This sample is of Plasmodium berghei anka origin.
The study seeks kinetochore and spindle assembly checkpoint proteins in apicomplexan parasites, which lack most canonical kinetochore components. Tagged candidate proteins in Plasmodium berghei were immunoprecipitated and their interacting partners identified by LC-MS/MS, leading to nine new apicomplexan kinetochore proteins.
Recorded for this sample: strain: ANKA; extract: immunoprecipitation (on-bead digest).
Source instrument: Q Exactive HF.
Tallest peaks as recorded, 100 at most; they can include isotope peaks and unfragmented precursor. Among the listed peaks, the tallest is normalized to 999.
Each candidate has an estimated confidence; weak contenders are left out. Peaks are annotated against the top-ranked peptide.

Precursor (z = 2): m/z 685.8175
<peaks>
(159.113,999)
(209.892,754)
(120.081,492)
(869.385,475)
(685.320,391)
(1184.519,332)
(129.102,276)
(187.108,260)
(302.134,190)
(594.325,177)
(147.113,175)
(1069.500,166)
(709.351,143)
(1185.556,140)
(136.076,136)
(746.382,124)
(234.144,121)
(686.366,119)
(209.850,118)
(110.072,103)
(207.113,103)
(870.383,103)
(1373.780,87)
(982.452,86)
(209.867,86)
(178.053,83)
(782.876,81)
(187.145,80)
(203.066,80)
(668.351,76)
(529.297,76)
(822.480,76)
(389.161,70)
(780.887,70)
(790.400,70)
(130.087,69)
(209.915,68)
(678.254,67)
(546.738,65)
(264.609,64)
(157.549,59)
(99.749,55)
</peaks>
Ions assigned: 147.113 y1, 594.325 y5, 709.351 y6, 869.385 y7, 982.452 y8, 1069.500 y9, 1184.519 y10, 187.108 b2, 302.134 b3, 389.161 b4, 129.102 y1-H2O, 130.087 y1-NH3, 159.113 a2, 203.066 internal DS, 136.076 Imm-Y, 870.383 y7 isotope
Rank 1: SVDSLC(cam)DGNYLK (prob. 0.99)
Modifications: carbamidomethylation on C6
Precursor error: +1.5 ppm
Bond coverage: 7 of 11
Neutral mass: 1369.620 Da